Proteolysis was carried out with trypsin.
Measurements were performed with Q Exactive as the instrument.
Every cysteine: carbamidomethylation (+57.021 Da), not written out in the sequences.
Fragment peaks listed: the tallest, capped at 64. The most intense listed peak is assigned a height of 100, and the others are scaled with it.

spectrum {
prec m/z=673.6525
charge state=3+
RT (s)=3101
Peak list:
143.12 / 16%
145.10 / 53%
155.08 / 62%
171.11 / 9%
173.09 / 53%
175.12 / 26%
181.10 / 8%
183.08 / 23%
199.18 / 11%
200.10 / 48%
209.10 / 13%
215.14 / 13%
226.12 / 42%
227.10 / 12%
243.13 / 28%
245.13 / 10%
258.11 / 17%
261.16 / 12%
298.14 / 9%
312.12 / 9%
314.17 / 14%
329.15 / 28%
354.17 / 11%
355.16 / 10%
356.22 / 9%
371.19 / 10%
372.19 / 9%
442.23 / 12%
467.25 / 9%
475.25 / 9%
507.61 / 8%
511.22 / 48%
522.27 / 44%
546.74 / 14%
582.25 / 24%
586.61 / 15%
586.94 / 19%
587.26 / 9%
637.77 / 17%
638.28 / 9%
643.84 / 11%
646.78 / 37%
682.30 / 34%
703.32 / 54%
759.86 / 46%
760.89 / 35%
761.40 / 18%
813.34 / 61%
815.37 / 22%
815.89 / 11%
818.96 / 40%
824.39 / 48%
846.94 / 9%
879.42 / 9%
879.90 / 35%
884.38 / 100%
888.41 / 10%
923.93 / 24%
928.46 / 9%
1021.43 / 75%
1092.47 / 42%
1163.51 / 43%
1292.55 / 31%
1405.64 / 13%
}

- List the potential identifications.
  ATAQELLEAAHAMCPYSR - 0.99

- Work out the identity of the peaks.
  884.38 is y7 | 1021.43 is y8 | 155.08 is b2-H2O | 813.34 is y6 | 703.32 is y12++ | 173.09 is b2 | 145.10 is a2 | 200.10 is int(AQ) | 824.39 is y14++ | 511.22 is y8++ | 759.86 is y13++ | 522.27 is y4 | 1163.51 is y10 | 226.12 is b3-H2O | 1092.47 is y9 | 646.78 is y11++ | 879.90 is y15-NH3++ | 682.30 is y5 | 1292.55 is y11 | 243.13 is int(EL) | 329.15 is int(AQE) | 175.12 is y1 | 582.25 is y10++ | 923.93 is y16++ | 258.11 is int(QE) | 637.77 is y11-H2O++ | 314.17 is int(LEA) | 546.74 is y9++ | 1405.64 is y12 | 215.14 is int(EL-CO) | 209.10 is int(AH) | 442.23 is int(AQEL) | 371.19 is int(QEL) | 888.41 is y15++ | 355.16 is b4-NH3 | 372.19 is b4 | 356.22 is int(ELL)

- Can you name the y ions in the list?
  y1, y4, y5, y6, y7, y8, y9, y10, y11, y12, y13, y14, y15 and y16.

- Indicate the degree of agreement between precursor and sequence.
  Calculation gives m/z 673.6523, hence an error of +0.3 ppm.